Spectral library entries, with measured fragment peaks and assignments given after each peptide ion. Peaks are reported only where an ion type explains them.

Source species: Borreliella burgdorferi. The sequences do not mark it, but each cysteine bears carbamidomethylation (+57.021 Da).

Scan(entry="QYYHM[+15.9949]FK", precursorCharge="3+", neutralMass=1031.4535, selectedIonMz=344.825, peak_list=[(677.344,0.03,"y(5)-CH4SO"),(578.278,0.08,"y(4)"),(575.228,0.04,"b(4)-NH3"),(574.243,0.03,"b(4)-H2O"),(514.279,0.11,"y(4)-CH4SO"),(448.167,0.03,"int. YHM[+15.9949]"),(441.219,0.07,"y(3)"),(437.184,0.03,"b(3)-H2O"),(377.220,0.14,"y(3)-CH4SO"),(371.175,0.05,"y(5)++"),(339.175,0.10,"y(5)-CH4SO++"),(294.182,0.08,"y(2)"),(289.642,0.09,"y(4)++"),(287.625,0.05,"b(4)-H2O++"),(274.119,0.07,"b(2)-H2O"),(257.643,0.15,"y(4)-CH4SO++"),(147.113,0.24,"y(1)"),(136.076,1.00,"immonium Y"),(130.086,0.17,"y(1)-NH3"),(129.102,0.52,"y(1)-H2O"),(120.081,0.16,"immonium F"),(110.071,0.31,"immonium H"),(101.108,0.02,"immonium K"),(101.071,0.07,"a(1)"),(84.081,0.42,"immonium K-NH3"),(84.044,0.24,"immonium Q-NH3")])
Assignment confidence: confident, 99%

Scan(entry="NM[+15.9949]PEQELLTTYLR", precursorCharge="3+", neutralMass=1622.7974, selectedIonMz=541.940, peak_list=[(1136.636,0.04,"y(9)"),(879.533,0.09,"y(7)"),(861.522,0.06,"y(7)-H2O"),(858.368,0.17,"b(7)"),(794.370,0.05,"b(7)-CH4SO"),(766.447,0.58,"y(6)"),(748.435,0.10,"y(6)-H2O"),(745.283,0.41,"b(6)"),(728.257,0.06,"b(6)-NH3"),(681.285,0.07,"b(6)-CH4SO"),(672.866,0.04,"y(11)-H2O++"),(653.363,1.00,"y(5)"),(616.240,0.15,"b(5)"),(597.290,0.09,"int. PEQEL"),(552.315,0.31,"y(4)"),(488.181,0.08,"b(4)"),(484.205,0.28,"int. PEQE"),(451.267,0.20,"y(3)"),(434.239,0.04,"y(3)-NH3"),(355.162,0.17,"int. PEQ"),(288.203,0.07,"y(2)"),(271.177,0.06,"y(2)-NH3"),(262.086,0.20,"b(2)"),(198.087,0.04,"b(2)-CH4SO"),(175.119,0.18,"y(1)"),(158.092,0.04,"y(1)-NH3"),(136.076,0.14,"immonium Y"),(102.055,0.11,"immonium E"),(101.071,0.07,"immonium Q")])
Assignment confidence: confident, 99%